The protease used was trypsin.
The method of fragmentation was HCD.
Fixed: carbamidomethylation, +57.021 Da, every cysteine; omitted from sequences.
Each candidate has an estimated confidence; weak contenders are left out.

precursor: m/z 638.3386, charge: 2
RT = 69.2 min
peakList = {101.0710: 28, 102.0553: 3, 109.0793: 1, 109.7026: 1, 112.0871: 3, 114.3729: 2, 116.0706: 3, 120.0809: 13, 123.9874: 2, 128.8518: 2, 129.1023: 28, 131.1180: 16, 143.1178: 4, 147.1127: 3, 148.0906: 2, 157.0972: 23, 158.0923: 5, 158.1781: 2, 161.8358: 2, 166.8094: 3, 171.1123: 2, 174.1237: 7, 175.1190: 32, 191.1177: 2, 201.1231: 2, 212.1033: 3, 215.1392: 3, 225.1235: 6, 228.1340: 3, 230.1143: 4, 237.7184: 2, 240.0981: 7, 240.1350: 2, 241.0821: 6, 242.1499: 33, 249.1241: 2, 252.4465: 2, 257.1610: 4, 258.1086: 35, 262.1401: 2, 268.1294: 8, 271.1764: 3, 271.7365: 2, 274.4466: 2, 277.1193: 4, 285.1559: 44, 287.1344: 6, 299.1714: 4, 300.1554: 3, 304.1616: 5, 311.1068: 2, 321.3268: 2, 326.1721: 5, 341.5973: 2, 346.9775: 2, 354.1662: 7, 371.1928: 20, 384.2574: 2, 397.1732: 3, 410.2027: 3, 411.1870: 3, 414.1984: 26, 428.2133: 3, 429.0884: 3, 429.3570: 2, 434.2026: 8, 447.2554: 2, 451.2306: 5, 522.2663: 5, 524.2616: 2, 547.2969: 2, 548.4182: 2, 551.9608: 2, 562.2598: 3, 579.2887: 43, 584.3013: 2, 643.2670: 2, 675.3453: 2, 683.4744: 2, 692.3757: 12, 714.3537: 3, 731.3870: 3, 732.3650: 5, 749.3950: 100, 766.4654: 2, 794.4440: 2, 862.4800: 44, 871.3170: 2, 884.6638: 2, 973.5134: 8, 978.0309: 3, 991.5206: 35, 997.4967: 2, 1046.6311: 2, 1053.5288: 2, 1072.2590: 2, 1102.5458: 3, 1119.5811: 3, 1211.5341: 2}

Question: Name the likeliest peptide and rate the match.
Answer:
* [Carbamyl]-LQEIGLGAFER (confidence 99%)

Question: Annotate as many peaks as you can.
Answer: 101.0710 = imm Q, 102.0553 = imm E, 112.0871 = imm R-NH3, 120.0809 = imm F, 129.1023 = a(1), 143.1178 = internal IG-CO, 157.0972 = b(1), 158.0923 = y(1)-NH3, 171.1123 = internal IG, 175.1190 = y(1), 228.1340 = internal GLG, 230.1143 = internal QE-CO, 240.0981 = internal QE-H2O, 242.1499 = internal LGA, 249.1241 = internal FE-CO, 257.1610 = a(2), 258.1086 = internal QE, 268.1294 = b(2)-NH3, 277.1193 = internal FE, 285.1559 = b(2), 287.1344 = y(2)-NH3, 299.1714 = internal GLGA, 300.1554 = internal EIG, 304.1616 = y(2), 371.1928 = internal QEI, 397.1732 = b(3)-NH3, 414.1984 = b(3), 428.2133 = internal QEIG, 434.2026 = y(3)-NH3, 451.2306 = y(3), 522.2663 = y(4), 562.2598 = y(5)-NH3, 579.2887 = y(5), 584.3013 = b(5), 675.3453 = y(6)-NH3, 692.3757 = y(6), 731.3870 = y(7)-H2O, 732.3650 = y(7)-NH3, 749.3950 = y(7), 862.4800 = y(8), 973.5134 = y(9)-H2O, 991.5206 = y(9), 1102.5458 = y(10)-NH3, 1119.5811 = y(10)